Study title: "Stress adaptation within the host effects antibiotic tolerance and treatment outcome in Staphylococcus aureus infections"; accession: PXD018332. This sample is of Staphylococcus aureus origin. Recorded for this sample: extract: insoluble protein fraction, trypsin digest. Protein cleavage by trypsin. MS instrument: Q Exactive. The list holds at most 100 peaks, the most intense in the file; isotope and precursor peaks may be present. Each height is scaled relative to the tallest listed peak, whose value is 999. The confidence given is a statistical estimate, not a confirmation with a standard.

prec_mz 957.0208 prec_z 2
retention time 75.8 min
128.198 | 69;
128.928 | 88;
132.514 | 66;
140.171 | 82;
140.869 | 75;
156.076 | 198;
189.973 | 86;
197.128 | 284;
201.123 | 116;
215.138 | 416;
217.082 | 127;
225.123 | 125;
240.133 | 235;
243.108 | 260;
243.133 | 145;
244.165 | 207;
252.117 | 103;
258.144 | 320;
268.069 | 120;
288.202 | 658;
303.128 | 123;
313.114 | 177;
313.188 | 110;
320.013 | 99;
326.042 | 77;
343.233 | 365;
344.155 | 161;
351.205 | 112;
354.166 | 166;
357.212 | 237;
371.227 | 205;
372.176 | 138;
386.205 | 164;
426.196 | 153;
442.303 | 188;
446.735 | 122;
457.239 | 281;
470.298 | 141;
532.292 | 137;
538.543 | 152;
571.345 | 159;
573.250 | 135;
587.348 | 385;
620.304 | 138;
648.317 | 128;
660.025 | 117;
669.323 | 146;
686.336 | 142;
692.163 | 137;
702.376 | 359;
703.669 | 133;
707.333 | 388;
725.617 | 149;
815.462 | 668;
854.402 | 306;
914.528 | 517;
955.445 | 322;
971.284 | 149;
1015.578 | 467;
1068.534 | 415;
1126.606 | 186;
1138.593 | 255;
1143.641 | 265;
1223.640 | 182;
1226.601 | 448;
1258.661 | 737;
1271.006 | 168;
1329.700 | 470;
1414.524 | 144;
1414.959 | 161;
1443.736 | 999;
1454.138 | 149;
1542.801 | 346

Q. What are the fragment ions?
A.
288.20: y2 +IR
587.35: y5 +ALD
702.38: y6 +D
815.46: y7 +I
914.53: y8 +V
1015.58: y9 +T
1143.64: y10 +Q
1258.66: y11 +D
1329.70: y12 +A
1443.74: y13 +N
1542.80: y14 +V
201.12: b2 +LS
258.14: b3 +G
371.23: b4 +L
470.30: b5 +V
386.21: y3-NH3
1126.61: y10-NH3
240.13: b3-H2O
343.23: a4
442.30: a5
357.21: SGLV internal

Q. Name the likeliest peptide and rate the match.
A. LSGLVNADQTVIDALDIR
Est. probability: 99%
Alternatives: none in contention

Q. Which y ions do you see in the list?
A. y2, y5, y6, y7, y8, y9, y10, y11, y12, y13 and y14.

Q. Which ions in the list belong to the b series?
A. b2, b3, b4 and b5.